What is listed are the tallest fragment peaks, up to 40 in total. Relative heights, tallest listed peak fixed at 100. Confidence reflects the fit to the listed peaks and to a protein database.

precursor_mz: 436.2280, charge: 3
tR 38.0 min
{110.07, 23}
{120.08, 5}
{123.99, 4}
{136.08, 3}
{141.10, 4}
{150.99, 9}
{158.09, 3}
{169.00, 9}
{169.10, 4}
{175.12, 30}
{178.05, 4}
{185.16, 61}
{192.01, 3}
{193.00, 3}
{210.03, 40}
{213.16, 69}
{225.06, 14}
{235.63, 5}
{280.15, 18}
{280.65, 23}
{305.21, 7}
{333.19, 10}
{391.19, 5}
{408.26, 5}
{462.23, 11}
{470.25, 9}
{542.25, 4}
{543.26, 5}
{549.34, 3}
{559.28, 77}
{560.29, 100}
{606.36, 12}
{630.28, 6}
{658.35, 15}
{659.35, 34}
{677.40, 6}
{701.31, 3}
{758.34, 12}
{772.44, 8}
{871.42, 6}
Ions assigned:
175.12: y1
333.19: y3
470.25: y4
235.63: y4 2+
630.28: y5
701.31: y6
758.34: y7
871.42: y8
549.34: b2
606.36: b3
677.40: b4
158.09: y1-NH3
408.26: a1
110.07: H immonium
305.21: whole tag
Proposed sequence: (+304.21)-MIGAC(+57.02)HASR, probability 0.99
Molecular formula: C47[13C]7H92N16[15N]2O15S2
Calculated monoisotopic mass: 1305.6607 Da
Intensity explained: 21%
Bond coverage: 7 of 8
Measured neutral mass: 1305.662 Da

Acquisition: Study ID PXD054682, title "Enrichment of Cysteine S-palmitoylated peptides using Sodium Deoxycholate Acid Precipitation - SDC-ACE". Species listed for the study: Acyrthosiphon pisum and Mus musculus. Recorded for this sample: material: tissue membrane protein fraction (pooled TMT mix of six tissues); tmt channels: kidney, heart, brain, liver, brown adipose tissue, white adipose tissue (2 replicates each), tissue mixture; extract: SDC-ACE enriched de-palmitoylated peptides; method: TMTpro labelling, high pH RP fractionation, Orbitrap Exploris 480, HCD; fraction: high pH fraction 04. Protease: trypsin. Fragmented using HCD.